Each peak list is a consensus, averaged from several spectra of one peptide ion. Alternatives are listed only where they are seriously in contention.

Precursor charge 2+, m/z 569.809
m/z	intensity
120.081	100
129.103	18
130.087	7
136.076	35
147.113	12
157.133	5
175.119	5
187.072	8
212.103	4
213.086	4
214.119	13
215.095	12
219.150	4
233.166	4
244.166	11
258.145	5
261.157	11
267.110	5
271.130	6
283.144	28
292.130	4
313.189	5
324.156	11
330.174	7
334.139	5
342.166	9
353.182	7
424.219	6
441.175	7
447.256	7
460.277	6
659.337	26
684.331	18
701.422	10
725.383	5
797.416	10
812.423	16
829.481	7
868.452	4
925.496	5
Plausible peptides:
- GGVLSSFSGTVK: good
PTMs: none | Calculated monoisotopic mass: 1137.6030 Da | Matched intensity: 39% | Backbone bonds with an ion: 4 of 11 | Order taken from the database: G1-V3, S6-V11
Fragment matches: 120.081 (immonium F), 129.103 (y(1)-H2O), 130.087 (y(1)-NH3), 147.113 (y(1)), 214.119 (b(3)), 258.145 (internal-GTV), 292.130 (internal-FSG), 725.383 (y(7)), 812.423 (y(8)), 925.496 (y(9))

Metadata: Material from Escherichia coli was analysed. Note that fragmentation was by HCD.